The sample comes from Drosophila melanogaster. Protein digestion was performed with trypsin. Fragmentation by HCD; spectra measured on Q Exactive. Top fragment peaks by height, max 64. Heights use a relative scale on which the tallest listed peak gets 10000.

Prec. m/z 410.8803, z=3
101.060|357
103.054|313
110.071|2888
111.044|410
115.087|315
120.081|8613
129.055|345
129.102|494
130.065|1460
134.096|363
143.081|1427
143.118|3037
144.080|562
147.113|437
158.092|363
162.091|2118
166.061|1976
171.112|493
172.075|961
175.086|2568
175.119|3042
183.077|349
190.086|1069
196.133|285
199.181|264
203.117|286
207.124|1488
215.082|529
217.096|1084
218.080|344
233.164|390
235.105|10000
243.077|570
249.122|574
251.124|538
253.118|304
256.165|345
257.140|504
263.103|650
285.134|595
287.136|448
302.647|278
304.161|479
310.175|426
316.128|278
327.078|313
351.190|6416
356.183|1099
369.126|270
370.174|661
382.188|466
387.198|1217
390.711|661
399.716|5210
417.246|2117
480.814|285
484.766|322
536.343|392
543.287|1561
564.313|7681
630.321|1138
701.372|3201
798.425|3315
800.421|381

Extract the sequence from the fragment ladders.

The neutral mass calculated from the precursor m/z 410.8803 and charge 3+ is 1229.619 Da.

y fragments, read from the C-terminus, starting with one water and one proton (19.018):
y1 175.119: +156.101 = R
y2 304.161: +129.042 = E
y3 417.246: +113.085 = L/I
y4 564.313: +147.067 = F
y5 701.372: +137.059 = H
y6 798.425: +97.053 = P
The gap from the last y ion to the whole peptide (MH+) is 432.20, which corresponds to an unread stretch

Result: (432.20 Da)PHFLER, incomplete where a mass is shown. L is written for L/I.

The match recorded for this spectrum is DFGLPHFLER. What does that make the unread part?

DFGL accounts for the 432.20 gap (calc. 432.201).
Peptide mass: 1229.619 Da (calculated).

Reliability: 99%
Labelled peaks:
Imm-H 110.071
Imm-F 120.081
internal-GL-CO 143.118
y1-NH3 158.092
internal-GL 171.112
y1 175.119
a2 235.105
internal-HF-CO 257.140
b2 263.103
internal-HF 285.134
y2-NH3 287.136
y2 304.161
y5^2 351.190
internal-PHF 382.188
y6-H2O^2 390.711
y6^2 399.716
y3 417.246
y8^2 484.766
y4 564.313
y5 701.372
y6 798.425